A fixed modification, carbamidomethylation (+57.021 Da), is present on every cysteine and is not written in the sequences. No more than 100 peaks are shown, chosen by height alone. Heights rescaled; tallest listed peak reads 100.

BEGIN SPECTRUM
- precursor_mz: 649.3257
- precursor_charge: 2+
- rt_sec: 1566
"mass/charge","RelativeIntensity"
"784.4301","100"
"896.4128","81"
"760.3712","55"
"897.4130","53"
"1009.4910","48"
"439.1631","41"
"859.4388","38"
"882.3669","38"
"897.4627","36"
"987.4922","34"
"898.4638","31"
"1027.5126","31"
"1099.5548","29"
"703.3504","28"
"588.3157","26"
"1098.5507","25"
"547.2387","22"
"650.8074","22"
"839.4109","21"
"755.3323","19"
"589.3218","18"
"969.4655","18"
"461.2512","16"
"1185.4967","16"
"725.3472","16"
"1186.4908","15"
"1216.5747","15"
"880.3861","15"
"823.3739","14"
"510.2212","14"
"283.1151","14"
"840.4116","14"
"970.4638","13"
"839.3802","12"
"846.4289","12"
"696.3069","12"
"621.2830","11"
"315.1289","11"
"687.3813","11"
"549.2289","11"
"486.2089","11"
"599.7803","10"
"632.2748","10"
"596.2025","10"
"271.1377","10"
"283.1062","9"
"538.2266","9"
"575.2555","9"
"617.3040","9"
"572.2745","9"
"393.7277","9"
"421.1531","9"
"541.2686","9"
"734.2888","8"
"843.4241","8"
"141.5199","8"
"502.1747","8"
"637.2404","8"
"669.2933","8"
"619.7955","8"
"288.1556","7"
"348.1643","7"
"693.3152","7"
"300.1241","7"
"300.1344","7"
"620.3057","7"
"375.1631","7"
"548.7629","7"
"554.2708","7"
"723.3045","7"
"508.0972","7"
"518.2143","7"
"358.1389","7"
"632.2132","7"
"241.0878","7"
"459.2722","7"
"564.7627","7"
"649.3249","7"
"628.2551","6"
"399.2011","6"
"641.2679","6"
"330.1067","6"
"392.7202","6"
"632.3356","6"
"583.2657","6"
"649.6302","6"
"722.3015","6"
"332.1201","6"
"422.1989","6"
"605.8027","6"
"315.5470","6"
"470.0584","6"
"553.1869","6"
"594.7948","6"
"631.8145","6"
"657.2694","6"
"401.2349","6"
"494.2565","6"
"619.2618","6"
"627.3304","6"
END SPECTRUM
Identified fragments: 459.27 = y4, 588.32 = y5 +E, 687.38 = y6 +V, 784.43 = y7 +P, 392.72 = y7 2+, 1027.51 = y9 +EN, 1098.55 = y10 +A, 271.14 = b3 +AQA, 839.38 = b8, 1009.49 = y9-H2O, 541.27 = y10-NH3 2+, 693.32 = b7-NH3, 649.32 = parent 2+, 315.13 = AEN internal, 589.32 = y5 13C, 1099.55 = y10 13C
Ranked matches:
1. AQAENPVENAVR: 0.98
Modified residues: none
Formula: C53H88N18O20
Matched intensity: 24%
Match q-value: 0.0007
Observed mass: 1296.637 Da
Probable second peptide in the scan: M[Oxidation]YQVGNQWQK (2+, m/z 649.30): 439.16 = b3, 461.25 = y3, 703.35 = y5, 760.37 = y6, 859.44 = y7

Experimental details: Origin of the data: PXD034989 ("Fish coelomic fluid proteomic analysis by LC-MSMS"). Proteins were digested with trypsin. Spectra from timsTOF Pro.